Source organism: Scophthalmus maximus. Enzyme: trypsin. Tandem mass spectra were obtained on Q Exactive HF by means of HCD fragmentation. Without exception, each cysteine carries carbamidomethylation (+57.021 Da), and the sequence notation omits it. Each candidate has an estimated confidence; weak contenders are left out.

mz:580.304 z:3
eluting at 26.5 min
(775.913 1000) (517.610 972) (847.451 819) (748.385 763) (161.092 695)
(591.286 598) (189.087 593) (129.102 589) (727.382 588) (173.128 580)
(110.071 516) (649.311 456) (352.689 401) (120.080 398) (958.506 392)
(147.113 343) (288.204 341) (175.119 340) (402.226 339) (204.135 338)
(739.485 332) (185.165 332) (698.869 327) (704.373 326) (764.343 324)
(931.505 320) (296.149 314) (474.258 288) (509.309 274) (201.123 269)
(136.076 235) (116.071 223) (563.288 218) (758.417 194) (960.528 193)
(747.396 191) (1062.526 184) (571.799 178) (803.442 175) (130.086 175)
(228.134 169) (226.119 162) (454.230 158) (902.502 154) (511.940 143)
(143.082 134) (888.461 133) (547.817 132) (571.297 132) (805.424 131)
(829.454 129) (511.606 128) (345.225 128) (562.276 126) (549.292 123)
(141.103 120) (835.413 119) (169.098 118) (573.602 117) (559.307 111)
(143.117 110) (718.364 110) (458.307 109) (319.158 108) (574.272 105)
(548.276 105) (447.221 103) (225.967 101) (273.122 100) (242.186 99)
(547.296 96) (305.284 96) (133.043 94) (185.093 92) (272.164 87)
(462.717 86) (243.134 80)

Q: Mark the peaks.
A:
147.11: y1+ +K
204.14: y2+ +G
319.16: y3+ +D
447.22: y4+ +Q
548.28: y5+ +T
649.31: y6+ +T
748.39: y7+ +V
847.45: y8+ +V
960.53: y9+ +I
549.29: y10++ +H
698.87: y13++ +ALD
727.38: y14++ +G
775.91: y15++ +P
517.61: y15+++
189.09: b2+ +TS
129.10: y1-H2O+
130.09: y1-NH3+
829.45: y8-H2O+
161.09: a2+
226.12: internal PGA
454.23: internal PGALD
591.29: internal PGALDH
110.07: H immonium

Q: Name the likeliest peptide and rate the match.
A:
1. TSPGALDHIVVTTQDGK | 99%